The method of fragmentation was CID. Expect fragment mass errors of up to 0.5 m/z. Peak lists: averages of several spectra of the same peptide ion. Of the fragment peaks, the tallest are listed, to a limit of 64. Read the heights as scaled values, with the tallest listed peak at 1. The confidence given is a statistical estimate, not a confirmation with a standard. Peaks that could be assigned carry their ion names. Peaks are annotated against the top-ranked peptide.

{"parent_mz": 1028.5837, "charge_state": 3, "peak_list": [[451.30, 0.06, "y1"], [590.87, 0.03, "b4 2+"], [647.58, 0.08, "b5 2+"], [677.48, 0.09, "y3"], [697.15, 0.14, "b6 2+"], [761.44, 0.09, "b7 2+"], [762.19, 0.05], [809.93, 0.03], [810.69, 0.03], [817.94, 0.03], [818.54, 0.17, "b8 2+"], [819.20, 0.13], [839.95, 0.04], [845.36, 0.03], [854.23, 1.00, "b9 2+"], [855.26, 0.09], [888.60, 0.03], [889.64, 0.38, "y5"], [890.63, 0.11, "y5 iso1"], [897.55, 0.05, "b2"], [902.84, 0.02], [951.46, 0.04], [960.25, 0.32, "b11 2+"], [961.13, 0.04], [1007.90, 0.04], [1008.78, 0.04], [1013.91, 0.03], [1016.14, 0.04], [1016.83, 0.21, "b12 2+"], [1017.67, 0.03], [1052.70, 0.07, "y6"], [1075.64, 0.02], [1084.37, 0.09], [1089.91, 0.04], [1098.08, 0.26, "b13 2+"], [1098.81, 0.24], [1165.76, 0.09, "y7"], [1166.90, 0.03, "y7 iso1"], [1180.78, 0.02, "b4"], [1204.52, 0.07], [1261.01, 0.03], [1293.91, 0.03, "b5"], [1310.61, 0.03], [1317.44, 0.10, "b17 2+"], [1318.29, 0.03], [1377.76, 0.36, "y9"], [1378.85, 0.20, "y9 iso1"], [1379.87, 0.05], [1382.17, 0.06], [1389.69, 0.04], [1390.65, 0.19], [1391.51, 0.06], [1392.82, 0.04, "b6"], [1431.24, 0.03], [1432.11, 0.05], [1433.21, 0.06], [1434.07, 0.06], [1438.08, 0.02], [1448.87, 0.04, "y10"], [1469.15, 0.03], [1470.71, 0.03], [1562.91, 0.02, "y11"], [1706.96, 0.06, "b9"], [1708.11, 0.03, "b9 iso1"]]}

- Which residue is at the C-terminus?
  Lysine, K.

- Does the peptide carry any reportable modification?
  Yes - an iTRAQ 8-plex tag on the N-terminus, carbamidomethylation on C1, an iTRAQ 8-plex tag on K2 and an iTRAQ 8-plex tag on K18.

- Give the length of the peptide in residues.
  18 residues.

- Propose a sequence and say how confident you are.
  (itraq8)-C(cam)K(itraq8)PWLVENAPDLYPDLLK(itraq8) (prob. 0.99)

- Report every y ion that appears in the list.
  y1, y3, y5, y6, y7, y9, y10 and y11.

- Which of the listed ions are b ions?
  b2, b4, b5, b6, b7, b8, b9, b11, b12, b13 and b17.

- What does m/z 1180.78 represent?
  The peak at m/z 1180.78 is assigned to b4, which represents the first 4 residues (CKPW), charge 1+.